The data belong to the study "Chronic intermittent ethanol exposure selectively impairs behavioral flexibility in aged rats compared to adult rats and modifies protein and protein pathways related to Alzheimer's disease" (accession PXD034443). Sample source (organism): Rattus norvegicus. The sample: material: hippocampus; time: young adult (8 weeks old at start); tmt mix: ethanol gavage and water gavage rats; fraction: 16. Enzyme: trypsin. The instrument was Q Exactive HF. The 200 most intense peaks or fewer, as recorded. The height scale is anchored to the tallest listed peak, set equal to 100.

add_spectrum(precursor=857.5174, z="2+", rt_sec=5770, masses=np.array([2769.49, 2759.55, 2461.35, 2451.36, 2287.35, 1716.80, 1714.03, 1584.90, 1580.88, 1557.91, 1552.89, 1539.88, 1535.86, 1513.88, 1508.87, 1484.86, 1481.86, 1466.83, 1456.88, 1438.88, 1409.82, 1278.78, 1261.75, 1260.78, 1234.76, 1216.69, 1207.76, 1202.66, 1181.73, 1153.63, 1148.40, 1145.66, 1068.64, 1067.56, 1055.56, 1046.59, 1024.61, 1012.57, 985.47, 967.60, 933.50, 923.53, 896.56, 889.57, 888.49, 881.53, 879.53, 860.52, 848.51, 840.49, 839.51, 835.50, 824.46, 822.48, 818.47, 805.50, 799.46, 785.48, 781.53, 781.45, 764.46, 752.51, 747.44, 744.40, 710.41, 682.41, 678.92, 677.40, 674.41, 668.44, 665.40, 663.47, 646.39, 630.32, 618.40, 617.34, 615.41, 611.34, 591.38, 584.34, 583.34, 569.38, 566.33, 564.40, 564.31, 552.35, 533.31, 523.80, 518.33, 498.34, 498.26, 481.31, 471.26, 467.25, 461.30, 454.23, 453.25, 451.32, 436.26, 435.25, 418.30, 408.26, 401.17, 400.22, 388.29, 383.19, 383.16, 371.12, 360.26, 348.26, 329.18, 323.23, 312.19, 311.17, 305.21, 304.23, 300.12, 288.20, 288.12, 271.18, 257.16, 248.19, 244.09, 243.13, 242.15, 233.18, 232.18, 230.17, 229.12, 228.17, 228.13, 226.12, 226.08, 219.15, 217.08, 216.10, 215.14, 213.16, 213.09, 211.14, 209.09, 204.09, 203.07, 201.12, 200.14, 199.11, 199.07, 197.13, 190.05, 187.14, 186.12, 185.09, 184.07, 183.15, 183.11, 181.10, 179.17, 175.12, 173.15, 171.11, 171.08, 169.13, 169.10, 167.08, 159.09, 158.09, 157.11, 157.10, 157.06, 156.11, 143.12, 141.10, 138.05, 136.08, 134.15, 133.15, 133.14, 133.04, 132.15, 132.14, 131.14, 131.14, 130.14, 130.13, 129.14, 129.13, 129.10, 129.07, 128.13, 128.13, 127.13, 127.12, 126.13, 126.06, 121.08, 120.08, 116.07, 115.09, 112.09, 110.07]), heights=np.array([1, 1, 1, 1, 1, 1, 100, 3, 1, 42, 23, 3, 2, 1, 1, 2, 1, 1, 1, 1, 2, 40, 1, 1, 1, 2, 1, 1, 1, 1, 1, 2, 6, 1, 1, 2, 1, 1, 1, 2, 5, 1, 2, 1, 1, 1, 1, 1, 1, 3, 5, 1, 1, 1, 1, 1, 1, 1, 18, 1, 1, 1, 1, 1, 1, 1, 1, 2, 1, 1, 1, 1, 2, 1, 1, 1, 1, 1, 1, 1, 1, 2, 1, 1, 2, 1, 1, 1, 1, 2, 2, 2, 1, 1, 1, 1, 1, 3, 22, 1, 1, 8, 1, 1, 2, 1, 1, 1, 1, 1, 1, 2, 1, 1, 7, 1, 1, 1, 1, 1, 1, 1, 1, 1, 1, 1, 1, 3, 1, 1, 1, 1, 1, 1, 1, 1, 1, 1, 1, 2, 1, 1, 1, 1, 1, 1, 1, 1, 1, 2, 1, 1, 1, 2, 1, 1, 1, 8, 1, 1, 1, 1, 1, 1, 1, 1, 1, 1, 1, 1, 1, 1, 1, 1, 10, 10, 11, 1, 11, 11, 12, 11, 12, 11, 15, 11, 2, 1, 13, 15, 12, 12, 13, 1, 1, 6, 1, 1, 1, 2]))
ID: (tmtpro)-MPITADLVAPILR [0.99]
Theoretical neutral mass: 1713.0184 Da | Error: +1.1 ppm | Explained intensity: 70% | Backbone bonds with an ion: 11 of 12 | Taxon: Rattus norvegicus | Precursor neutral mass: 1713.020 Da
Labelled peaks: [(175.12, "y1 +R"), (288.20, "y2 +L"), (498.34, "y4 +PI"), (569.38, "y5 +A"), (668.44, "y6 +V"), (781.53, "y7 +L"), (896.56, "y8 +D"), (967.60, "y9 +A"), (1068.64, "y10 +T"), (1181.73, "y11 +I"), (1278.78, "y12 +P"), (436.26, "b1 +(tmtpro)-M"), (533.31, "b2 +P"), (646.39, "b3 +I"), (747.44, "b4 +T"), (818.47, "b5 +A"), (933.50, "b6 +D"), (1046.59, "b7 +L"), (1145.66, "b8 +V"), (1216.69, "b9 +A"), (157.11, "y1-H2O"), (158.09, "y1-NH3"), (271.18, "y2-NH3"), (481.31, "y4-NH3"), (552.35, "y5-NH3"), (879.53, "y8-NH3"), (1260.78, "y12-H2O"), (1261.75, "y12-NH3"), (408.26, "a1"), (618.40, "a3"), (848.51, "parent-H2O(2+)"), (1714.03, "parent"), (288.12, "internal TAD"), (312.19, "internal PIT"), (498.26, "internal PITAD"), (611.34, "internal PITADL"), (112.09, "immonium R-NH3"), (305.21, "cleaved tag"), (126.13, "tag reporter"), (127.12, "tag reporter"), (127.13, "tag reporter"), (128.13, "tag reporter"), (128.13, "tag reporter"), (129.13, "tag reporter"), (129.14, "tag reporter"), (130.13, "tag reporter"), (130.14, "tag reporter"), (131.14, "tag reporter"), (131.14, "tag reporter"), (132.14, "tag reporter"), (132.15, "tag reporter"), (133.14, "tag reporter"), (133.15, "tag reporter"), (134.15, "tag reporter")]